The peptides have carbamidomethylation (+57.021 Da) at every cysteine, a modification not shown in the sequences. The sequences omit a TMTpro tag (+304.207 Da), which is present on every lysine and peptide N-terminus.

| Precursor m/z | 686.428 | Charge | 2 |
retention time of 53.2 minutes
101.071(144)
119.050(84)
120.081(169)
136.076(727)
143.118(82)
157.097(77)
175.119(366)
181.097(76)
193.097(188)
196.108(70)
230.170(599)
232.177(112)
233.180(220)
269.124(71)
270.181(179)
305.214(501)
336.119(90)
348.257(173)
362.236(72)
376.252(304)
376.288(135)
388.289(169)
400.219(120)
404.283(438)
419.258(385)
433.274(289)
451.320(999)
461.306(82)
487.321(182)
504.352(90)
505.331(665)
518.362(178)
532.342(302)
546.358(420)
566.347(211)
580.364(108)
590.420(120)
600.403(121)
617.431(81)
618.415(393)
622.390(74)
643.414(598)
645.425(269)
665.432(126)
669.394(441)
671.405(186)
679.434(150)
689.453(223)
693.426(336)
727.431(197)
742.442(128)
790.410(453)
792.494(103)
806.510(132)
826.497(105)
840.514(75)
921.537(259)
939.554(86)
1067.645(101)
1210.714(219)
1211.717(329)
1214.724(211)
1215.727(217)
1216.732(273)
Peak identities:
ion	m/z
imm. F	120.08
cleaved tag	305.21
a(1)	348.26
b(1)	376.25
b(2)	433.27
y(1)	451.32
a(3)	518.36
b(3)	546.36
y(2)	566.35
a(4)	665.43
y(3)	679.43
b(4)	693.43
b(5)	806.51
y(4)	826.50
b(6)	921.54
Rank 1: AGLFIDK
Confidence: 0.99
Alternatives: -
Backbone bonds with an ion: 6 of 6; Measured neutral mass: 1370.841 Da

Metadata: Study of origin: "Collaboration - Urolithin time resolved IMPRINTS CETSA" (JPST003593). Sample: Homo sapiens. Recorded for this sample: strain: HEK293; material: cells; fraction: 18. Proteolytic enzyme: trypsin. Precursors were fragmented using HCD; instrument: Q Exactive.